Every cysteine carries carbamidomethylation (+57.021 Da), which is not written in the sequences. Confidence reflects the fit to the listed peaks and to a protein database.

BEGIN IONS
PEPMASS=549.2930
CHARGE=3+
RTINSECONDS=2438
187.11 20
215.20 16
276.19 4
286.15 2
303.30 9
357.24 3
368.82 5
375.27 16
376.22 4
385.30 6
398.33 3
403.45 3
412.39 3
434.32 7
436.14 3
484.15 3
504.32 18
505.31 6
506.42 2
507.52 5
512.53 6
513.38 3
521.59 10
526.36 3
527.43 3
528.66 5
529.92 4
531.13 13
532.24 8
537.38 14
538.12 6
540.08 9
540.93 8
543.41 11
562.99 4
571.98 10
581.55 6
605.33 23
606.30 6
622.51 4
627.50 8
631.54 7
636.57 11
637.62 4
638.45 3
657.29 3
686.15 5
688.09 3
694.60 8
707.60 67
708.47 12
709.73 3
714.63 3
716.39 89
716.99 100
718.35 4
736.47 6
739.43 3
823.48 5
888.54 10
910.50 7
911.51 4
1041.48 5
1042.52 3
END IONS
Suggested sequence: TLGIKYFSMTEVTR (confidence 99%)
Molecular formula: C74H120N18O22S | Theoretical neutral mass: 1644.8545 Da | Backbone bonds with an ion: 8 of 13 | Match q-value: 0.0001 | Residues whose order the peaks leave open: T1-L2, K5-S8, T13-R14
Fragment matches: y2 (276.19), y3 (375.27), y4 (504.32), y5 (605.33), y5²⁺ (303.30), y10²⁺ (631.54), y11²⁺ (688.09), y12²⁺ (716.39), b2 (215.20), b4 (385.30), b8 (910.50), b9 (1041.48), b9²⁺ (521.59), b10²⁺ (571.98), b11²⁺ (636.57), y6-H2O (718.35), y12-H2O²⁺ (707.60), a2 (187.11), precursor-H2O³⁺ (543.41), y3 isotope (376.22), y4 isotope (505.31), y5 isotope (606.30), b8 isotope (911.51), b9 isotope (1042.52)

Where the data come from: Conditions of this sample: run type: standard; material: synthetic tryptic peptide pool. Spectra were acquired by CID fragmentation; the instrument was Orbitrap Fusion ETD. Fragment masses are of low resolution, good to about 0.5 m/z. The peptides are synthetic standards.